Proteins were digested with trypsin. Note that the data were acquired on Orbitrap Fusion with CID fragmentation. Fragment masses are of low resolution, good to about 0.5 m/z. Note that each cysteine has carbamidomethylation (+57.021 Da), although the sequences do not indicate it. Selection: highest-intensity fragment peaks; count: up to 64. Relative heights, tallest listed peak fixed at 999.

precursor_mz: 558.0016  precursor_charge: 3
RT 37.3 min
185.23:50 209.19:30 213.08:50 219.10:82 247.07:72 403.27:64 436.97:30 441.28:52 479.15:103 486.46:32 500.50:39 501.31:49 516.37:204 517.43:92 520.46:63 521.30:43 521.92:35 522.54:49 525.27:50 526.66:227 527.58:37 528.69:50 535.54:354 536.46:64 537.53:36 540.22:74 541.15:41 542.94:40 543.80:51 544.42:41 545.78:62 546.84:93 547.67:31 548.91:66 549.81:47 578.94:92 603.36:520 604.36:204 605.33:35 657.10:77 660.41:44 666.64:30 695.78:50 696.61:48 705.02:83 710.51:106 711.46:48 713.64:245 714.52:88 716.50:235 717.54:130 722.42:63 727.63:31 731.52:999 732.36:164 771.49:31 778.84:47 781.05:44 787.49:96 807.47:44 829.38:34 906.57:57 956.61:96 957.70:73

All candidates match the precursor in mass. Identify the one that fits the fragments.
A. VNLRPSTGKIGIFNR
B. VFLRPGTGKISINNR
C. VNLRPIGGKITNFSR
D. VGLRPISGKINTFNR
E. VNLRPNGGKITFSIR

Option B, VFLRPGTGKISINNR. b and y ion matches: 3 for A, 13 for B, 3 for C, 2 for D and 3 for E.

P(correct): 0.99
What each peak is: y(5) 603.36, b(10)^2 535.54, y(13)^2 713.64, y(6) 716.50, y(5)+i 604.36, y(4) or b(4) 516.37, y(6)+i 717.54, b(9)^2 479.15, b(9) 956.61, y(11)^2 or b(11)^2 578.94, a(2) 219.10, y(12)^2 657.10, b(9)+i 957.70, y(3) 403.27, b(7) 771.49